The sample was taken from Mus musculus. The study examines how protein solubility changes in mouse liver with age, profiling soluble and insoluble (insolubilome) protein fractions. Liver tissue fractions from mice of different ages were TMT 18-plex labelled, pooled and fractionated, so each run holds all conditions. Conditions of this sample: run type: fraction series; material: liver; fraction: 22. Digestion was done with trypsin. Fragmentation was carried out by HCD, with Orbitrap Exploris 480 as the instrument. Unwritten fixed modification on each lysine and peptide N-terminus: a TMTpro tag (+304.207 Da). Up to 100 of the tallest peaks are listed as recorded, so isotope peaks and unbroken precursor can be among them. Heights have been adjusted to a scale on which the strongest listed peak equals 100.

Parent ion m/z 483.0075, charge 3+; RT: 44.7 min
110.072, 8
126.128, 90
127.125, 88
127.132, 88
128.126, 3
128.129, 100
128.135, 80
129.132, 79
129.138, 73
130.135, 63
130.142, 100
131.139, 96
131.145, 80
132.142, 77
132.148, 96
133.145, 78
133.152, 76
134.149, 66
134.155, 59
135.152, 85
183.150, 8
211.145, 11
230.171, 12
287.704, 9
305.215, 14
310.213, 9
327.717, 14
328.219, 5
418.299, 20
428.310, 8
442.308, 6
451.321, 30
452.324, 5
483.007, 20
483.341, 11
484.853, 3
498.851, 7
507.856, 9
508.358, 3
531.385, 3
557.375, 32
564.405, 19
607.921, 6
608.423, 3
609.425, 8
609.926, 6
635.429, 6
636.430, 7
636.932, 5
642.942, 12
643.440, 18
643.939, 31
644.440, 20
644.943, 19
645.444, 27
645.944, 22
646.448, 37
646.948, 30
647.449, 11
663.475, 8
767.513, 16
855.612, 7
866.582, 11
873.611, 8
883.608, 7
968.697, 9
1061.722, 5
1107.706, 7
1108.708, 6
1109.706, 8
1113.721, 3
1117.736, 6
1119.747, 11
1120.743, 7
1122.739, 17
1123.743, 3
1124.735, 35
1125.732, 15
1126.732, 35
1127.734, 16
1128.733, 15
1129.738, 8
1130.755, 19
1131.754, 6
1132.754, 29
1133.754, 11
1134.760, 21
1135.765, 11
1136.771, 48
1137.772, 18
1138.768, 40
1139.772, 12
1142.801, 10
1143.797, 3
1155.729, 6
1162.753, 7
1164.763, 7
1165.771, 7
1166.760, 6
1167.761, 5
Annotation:
451.321: y1+ +K
564.405: y2+ +I
663.475: y3+ +V
873.611: y5+ +PL
418.299: b1+ +L
287.704: b2++ +R
883.608: b5+ +PLV
442.308: b5++
498.851: b6++ +I
646.448: y3-NH3+
557.375: b2-NH3+
327.717: b3-NH3++
767.513: b4-NH3+
866.582: b5-NH3+
855.612: a5+
483.007: precursor+++
310.213: internal PLV
305.215: tag ion
126.128: reporter
127.125: reporter
127.132: reporter
128.126: reporter
128.129: reporter
128.135: reporter
129.132: reporter
129.138: reporter
130.135: reporter
130.142: reporter
131.139: reporter
131.145: reporter
132.142: reporter
132.148: reporter
133.145: reporter
133.152: reporter
134.149: reporter
134.155: reporter
135.152: reporter
328.219: b3-NH3++ iso1
452.324: y1+ iso1
483.341: precursor+++ iso1
647.449: y3-NH3+ iso1
Assignment: LRPLVIK
Assignment confidence: 95%
PTMs: only the fixed ones | Elemental formula: C56[13C]14H125N13[15N]4O14 | Calculated mass: 1445.9943 Da | Error: +4.4 ppm | Intensity explained: 70% | Bond coverage: 5 of 6 | Observed mass: 1446.001 Da | Order not shown by the fragments: P3-L4